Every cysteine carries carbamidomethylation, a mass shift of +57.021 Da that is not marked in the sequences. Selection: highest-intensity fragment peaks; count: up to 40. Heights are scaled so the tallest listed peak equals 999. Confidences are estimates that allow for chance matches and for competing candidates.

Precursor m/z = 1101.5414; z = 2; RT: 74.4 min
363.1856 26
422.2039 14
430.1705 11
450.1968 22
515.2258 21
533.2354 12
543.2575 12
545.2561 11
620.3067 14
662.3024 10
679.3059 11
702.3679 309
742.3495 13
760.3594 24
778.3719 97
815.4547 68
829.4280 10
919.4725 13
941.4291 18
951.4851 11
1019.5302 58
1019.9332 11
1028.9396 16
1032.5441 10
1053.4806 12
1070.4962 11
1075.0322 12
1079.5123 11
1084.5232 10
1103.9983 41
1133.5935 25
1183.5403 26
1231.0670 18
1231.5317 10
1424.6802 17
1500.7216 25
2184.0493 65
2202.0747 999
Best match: GSGTFTQVYQNGFLPEIESK - 90%
Molecular formula: C99H148N24O33; Share of listed intensity explained: 83%; Backbone bonds with an ion: 9 of 19; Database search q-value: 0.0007; Measured neutral mass: 2201.068 Da; Order taken from the database: G1-F5, T6-Q7, G12-F13, P15-I17, E18-K20
Peak assignments:
| m/z | ion |
|---|---|
| 363.1856 | y3 +ESK |
| 702.3679 | y6 +PEI |
| 815.4547 | y7 +L |
| 1019.5302 | y9 +GF |
| 1133.5935 | y10 +N |
| 1424.6802 | y12 +YQ |
| 450.1968 | b5 |
| 679.3059 | b7 +TQ |
| 778.3719 | b8 +V |
| 941.4291 | b9 +Y |
| 1183.5403 | b11 +QN |
| 1500.7216 | b14 +GFL |
| 533.2354 | b6-H2O |
| 760.3594 | b8-H2O |
| 422.2039 | a5 |
| 2202.0747 | precursor |

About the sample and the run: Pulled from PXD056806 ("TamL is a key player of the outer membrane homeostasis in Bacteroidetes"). Sample species: Flavobacterium johnsoniae. The sample: medium: CYE medium. Proteolytic enzyme: trypsin. Analysis was carried out on timsTOF Pro.